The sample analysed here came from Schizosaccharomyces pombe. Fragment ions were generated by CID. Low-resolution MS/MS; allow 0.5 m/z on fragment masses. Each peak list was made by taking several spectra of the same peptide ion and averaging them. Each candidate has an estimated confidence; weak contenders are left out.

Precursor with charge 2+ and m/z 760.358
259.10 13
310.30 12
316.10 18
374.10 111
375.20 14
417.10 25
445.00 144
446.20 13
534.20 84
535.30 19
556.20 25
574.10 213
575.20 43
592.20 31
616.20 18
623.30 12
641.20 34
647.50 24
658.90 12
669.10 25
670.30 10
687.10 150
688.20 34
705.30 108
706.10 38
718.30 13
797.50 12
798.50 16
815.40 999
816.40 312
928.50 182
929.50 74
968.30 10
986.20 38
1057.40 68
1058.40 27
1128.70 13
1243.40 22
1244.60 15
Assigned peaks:
534.20 y_4
647.50 y_5
815.40 y_7
928.50 y_8
1057.40 y_9
1243.40 y_11
592.20 b_5
705.30 b_6
986.20 b_9
374.10 b_3-18
445.00 b_4-18
574.10 b_5-18
687.10 b_6-18 or y_12-18^2
375.20 b_3-18 isotope
535.30 y_4 isotope
575.20 b_5-18 isotope
816.40 y_7 isotope
929.50 y_8 isotope
1058.40 y_9 isotope
1244.60 y_11 isotope
Best hit: EM(+15.99)DAEIPAINSWK
Reliability: 0.99
Formula: C66H102N16O23S; Monoisotopic mass: 1518.7024 Da; Cleavages seen: 6 of 12; From protein: Aromatic amino acid aminotransferase C56E4.03 (SPAC56E4.03, O14192); Species: Schizosaccharomyces pombe; Order taken from the database: E1-M2, D3-A4, P7-A8, N10-K13